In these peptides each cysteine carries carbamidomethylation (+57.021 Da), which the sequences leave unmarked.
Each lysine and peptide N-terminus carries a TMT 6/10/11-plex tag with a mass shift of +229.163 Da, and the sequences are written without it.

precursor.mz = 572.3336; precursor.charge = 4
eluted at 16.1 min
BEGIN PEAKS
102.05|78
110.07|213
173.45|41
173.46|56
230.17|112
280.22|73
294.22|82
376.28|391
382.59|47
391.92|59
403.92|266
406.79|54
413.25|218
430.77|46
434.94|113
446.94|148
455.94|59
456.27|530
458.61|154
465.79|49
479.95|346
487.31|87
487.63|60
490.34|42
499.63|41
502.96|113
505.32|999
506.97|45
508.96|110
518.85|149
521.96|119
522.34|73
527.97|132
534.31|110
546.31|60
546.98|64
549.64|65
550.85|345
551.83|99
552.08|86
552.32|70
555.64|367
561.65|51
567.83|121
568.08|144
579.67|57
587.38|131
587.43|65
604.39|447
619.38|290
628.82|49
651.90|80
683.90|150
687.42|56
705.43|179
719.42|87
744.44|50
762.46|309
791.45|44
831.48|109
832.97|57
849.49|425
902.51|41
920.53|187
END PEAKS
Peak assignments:
505.32	y2
456.27	b8+++
604.39	y3
849.49	y6
376.28	y1
479.95	b9+++
550.85	b6++
762.46	y5
619.38	b7++
413.25	b7+++
110.07	H immonium
920.53	y7
705.43	y4
683.90	b8++
568.08	precursor-NH3++++
527.97	b11+++
567.83	precursor-H2O++++
230.17	intact tag
508.96	b10+++
831.48	y6-H2O
719.42	b9++
487.31	y2-H2O
294.22	b1++
102.05	E immonium
522.34	b5++
587.43	b1
832.97	b12-H2O++
687.42	y4-H2O
561.65	b12+++
744.44	y5-H2O
465.79	b4++
791.45	b11++
902.51	y7-H2O
Peptide call: KPM[+15.9949]VLGHEASGTVEK, 99%
Modified residues: oxidation on M3
Monoisotopic mass: 2285.3022 Da
Cleavages seen: 12 of 14
Taxon: Homo sapiens
Observed mass: 2285.305 Da
Order not fixed by the main ion series: P2-V4

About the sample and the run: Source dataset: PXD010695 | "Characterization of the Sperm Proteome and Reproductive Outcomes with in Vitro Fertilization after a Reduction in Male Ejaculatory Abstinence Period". Source species: Homo sapiens. Experimental condition: material: sperm from semen; clinical group: normal. The digesting enzyme was trypsin. MS2 spectra: HCD, acquired on Orbitrap Fusion.